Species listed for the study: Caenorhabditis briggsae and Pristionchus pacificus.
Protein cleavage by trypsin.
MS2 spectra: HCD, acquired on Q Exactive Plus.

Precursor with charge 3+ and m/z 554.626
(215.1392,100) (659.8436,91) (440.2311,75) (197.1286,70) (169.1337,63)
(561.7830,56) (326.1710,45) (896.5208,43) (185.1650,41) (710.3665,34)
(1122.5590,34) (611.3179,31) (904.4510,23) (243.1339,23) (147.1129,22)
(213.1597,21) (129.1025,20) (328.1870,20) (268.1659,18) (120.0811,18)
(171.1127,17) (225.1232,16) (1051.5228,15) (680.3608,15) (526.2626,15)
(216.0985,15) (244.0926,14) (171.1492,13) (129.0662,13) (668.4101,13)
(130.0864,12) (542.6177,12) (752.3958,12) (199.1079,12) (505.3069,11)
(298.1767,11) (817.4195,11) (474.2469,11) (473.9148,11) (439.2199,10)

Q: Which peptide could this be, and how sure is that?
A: EITPVAFSHQLYEK
Confidence in the match: very strong, 99%

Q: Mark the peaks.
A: y1 = 147.11, y3 = 439.22, y5 = 680.36, y6 = 817.42, y7 = 904.45, y8 = 1051.52, y8++ = 526.26, y9 = 1122.56, y9++ = 561.78, y10++ = 611.32, y11++ = 659.84, y11+++ = 440.23, y12++ = 710.37, y12+++ = 473.91, b2 = 243.13, y1-H2O = 129.10, y1-NH3 = 130.09, b2-H2O = 225.12, b3-H2O = 326.17, a2 = 215.14, PV-CO internal = 169.13, VA internal = 171.11, PV internal = 197.13, TP internal = 199.11, PVA internal = 268.17, TPV internal = 298.18, immonium F = 120.08, y12+++ isotope = 474.25